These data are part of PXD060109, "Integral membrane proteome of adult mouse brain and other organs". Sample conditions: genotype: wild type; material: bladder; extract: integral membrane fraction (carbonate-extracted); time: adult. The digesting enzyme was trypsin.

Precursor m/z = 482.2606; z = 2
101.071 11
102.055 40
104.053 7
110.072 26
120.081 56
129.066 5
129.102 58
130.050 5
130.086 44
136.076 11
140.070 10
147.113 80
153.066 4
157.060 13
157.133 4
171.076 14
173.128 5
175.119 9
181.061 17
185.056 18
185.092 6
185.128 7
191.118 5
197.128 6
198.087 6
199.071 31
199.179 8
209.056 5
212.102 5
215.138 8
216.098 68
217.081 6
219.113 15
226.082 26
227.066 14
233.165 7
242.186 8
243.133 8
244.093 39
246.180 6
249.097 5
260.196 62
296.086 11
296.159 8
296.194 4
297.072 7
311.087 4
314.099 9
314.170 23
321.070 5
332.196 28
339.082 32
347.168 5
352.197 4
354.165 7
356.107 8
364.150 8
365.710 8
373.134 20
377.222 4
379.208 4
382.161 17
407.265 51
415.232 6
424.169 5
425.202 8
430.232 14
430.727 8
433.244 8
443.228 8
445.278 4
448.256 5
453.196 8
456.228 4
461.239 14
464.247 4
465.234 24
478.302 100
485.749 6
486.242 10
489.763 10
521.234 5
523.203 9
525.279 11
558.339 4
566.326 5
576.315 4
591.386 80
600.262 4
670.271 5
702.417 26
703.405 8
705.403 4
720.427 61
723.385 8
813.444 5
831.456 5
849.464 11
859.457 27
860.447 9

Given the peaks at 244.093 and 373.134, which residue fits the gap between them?
gap=129.041; residue=glutamate (E); residue mass=129.043

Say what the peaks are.
y1+ (147.113); y2+ (260.196); y3+ (407.265); y4+ (478.302); y5+ (591.386); y5++ (296.194); y6+ (720.427); y7+ (849.464); b2+ (244.093); b3+ (373.134); y1-H2O+ (129.102); y1-NH3+ (130.086); y2-H2O+ (242.186); y6-H2O+ (702.417); y6-NH3+ (703.405); y7-H2O+ (831.456); b2-H2O+ (226.082); b2-NH3+ (227.066); b3-NH3+ (356.107); a2+ (216.098); internal IA-CO (157.133); internal IA (185.128); internal AF-CO (191.118); internal EI-CO (215.138); internal AF (219.113); internal EI (243.133); internal EIA-H2O (296.159); internal EIA (314.170); internal IAF (332.196); internal IAFL (445.278); internal EIAF (461.239); imm(E) (102.055); imm(F) (120.081)

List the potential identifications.
NEEIAFLK
Posterior probability: 0.99

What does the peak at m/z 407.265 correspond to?
It is y3+ at m/z 407.265: the last 3 residues (FLK), charge 1+.